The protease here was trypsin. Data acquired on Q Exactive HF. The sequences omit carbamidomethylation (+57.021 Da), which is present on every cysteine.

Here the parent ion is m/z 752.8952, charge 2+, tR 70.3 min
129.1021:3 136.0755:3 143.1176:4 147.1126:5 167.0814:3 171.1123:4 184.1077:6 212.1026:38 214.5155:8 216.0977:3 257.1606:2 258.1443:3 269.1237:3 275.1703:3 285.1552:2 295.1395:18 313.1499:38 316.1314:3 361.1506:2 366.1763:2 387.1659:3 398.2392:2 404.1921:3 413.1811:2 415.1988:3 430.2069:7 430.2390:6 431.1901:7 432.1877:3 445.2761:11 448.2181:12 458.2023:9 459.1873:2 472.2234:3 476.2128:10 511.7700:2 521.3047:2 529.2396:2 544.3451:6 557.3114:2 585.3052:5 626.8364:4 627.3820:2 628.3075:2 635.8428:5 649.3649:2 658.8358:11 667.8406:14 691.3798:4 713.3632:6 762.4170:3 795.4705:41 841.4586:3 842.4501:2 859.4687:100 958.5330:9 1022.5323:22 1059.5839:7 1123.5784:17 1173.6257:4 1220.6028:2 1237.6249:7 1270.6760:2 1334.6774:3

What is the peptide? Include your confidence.
VAPNTYPAM(ox)VGLQK, 99%

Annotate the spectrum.
147.1126 -> y1; 275.1703 -> y2; 445.2761 -> y4; 544.3451 -> y5; 691.3798 -> y6; 762.4170 -> y7; 859.4687 -> y8; 430.2390 -> y8++; 1022.5323 -> y9; 511.7700 -> y9++; 1123.5784 -> y10; 1237.6249 -> y11; 1334.6774 -> y12; 667.8406 -> y12++; 171.1123 -> b2; 129.1021 -> y1-H2O; 257.1606 -> y2-H2O; 258.1443 -> y2-NH3; 627.3820 -> y6-CH4SO; 795.4705 -> y8-CH4SO; 842.4501 -> y8-NH3; 398.2392 -> y8-CH4SO++; 958.5330 -> y9-CH4SO; 1059.5839 -> y10-CH4SO; 1173.6257 -> y11-CH4SO; 1220.6028 -> y11-NH3; 1270.6760 -> y12-CH4SO; 635.8428 -> y12-CH4SO++; 658.8358 -> y12-H2O++; 628.3075 -> b6-H2O; 143.1176 -> a2; 184.1077 -> internal PN-CO; 212.1026 -> internal PN; 216.0977 -> internal NT; 295.1395 -> internal PNT-H2O; 313.1499 -> internal PNT; 316.1314 -> internal PAM(ox); 415.1988 -> internal PAM(ox)V; 472.2234 -> internal PAM(ox)VG; 476.2128 -> internal PNTY; 585.3052 -> internal PAM(ox)VGL; 136.0755 -> Imm-Y

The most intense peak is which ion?
The m/z 859.4687 peak is y8, meaning the last 8 residues (PAMVGLQK), charge 1+.

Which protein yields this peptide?
Serine protease (NAMH_0044, B9L778, Nautilia profundicola), residues 397 to 410.

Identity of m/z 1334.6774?
m/z 1334.6774, ion y12, the last 12 residues (PNTYPAMVGLQK), charge 1+.

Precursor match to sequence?
Since the calculated m/z is 752.8951, the error works out to +0.2 ppm.